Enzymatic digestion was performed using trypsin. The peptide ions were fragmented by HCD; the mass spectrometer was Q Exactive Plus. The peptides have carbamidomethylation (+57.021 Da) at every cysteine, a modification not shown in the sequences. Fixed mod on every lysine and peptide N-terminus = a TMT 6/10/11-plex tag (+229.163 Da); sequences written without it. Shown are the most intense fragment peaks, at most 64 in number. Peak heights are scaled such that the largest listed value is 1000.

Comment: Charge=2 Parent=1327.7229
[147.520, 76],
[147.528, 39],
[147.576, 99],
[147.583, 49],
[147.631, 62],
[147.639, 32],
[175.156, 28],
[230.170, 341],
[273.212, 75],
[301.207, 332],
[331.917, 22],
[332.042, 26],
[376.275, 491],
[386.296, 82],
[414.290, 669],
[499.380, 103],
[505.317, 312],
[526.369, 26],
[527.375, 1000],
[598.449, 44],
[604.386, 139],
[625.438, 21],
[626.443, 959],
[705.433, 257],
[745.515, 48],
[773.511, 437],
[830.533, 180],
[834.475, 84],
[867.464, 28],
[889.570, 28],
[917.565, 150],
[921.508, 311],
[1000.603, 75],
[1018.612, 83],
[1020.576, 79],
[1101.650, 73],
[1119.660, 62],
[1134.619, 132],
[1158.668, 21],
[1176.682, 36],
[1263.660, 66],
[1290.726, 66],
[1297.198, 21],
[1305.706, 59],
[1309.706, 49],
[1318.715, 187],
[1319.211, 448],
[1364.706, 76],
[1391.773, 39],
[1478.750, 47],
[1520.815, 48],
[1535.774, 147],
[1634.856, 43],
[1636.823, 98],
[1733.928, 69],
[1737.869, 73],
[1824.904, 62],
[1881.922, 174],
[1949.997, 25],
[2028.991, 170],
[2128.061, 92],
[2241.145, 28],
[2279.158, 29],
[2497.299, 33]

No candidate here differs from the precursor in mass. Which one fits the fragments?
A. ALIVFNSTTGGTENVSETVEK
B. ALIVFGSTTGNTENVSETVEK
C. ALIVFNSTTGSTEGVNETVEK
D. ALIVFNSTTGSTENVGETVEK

Best fit: B

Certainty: 0.99
Fragment ions:
b3: 527.375
b4: 626.443
b2: 414.290
y1: 376.275
precursor-NH3 2+: 1319.211
b5: 773.511
cleaved tag: 230.170
b1: 301.207
y2: 505.317
y6: 921.508
y4: 705.433
precursor-H2O 2+: 1318.715
b6: 830.533
y16: 1881.922
y17: 2028.991
b7: 917.565
y12: 1535.774
y3: 604.386
y8: 1134.619
a3: 499.380
y13: 1636.823
y18: 2128.061
y5: 834.475
b8: 1018.612
a2: 386.296
y7: 1020.576
y10: 1364.706
a1: 273.212
b8-H2O: 1000.603
y14: 1737.869
b9-H2O: 1101.650
b15: 1733.928
y9: 1263.660
b11: 1290.726
y15: 1824.904
b9: 1119.660
a5: 745.515
b13: 1520.815
y11: 1478.750
a4: 598.449
b14: 1634.856
b12: 1391.773
b10: 1176.682
b20: 2279.158
y19: 2241.145
a7: 889.570
b17: 1949.997
b10-H2O: 1158.668